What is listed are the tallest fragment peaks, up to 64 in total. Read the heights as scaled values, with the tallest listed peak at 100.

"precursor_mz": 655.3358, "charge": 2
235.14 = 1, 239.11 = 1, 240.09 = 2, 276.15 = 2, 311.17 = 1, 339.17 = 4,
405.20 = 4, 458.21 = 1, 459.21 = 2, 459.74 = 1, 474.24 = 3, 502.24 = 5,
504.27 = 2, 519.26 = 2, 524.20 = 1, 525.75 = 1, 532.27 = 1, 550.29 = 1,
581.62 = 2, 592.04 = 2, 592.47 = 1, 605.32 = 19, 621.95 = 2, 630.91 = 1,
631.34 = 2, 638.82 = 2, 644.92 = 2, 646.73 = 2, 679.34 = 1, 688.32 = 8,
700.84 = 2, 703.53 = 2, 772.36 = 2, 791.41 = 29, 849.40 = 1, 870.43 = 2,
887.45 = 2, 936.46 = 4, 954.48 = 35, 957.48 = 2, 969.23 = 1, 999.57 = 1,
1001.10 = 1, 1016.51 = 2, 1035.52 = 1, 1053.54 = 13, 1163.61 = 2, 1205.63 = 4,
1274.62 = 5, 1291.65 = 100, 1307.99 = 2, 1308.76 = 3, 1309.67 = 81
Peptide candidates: {"QQVYK(cm)TVEEK": 0.75, "anything else": 0.25}
Neutral mass: 1308.657 Da
Peaks accounted for: b2-H2O (239.11), b2-NH3 (240.09), y2 (276.15), b3-NH3 (339.17), y3 (405.20), int(TVEE) (459.21), b4-NH3 (502.24), y4 (504.27), b4 (519.26), int(VYK(cm)T) (550.29), y5 (605.32), b5-NH3 (688.32), y6 (791.41), b7-H2O (887.45), y7-H2O (936.46), y7 (954.48), b8-H2O (1016.51), y8-H2O (1035.52), y8 (1053.54), y9-H2O (1163.61), precursor (1309.67)

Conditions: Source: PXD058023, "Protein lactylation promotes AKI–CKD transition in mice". Origin (species): Mus musculus. Sample details: material: kidney. The protein sample was treated with trypsin for digestion. These spectra were measured on timsTOF Pro. The peak lists were processed by MaxQuant, which moves fragments of known charge to their 1+ m/z.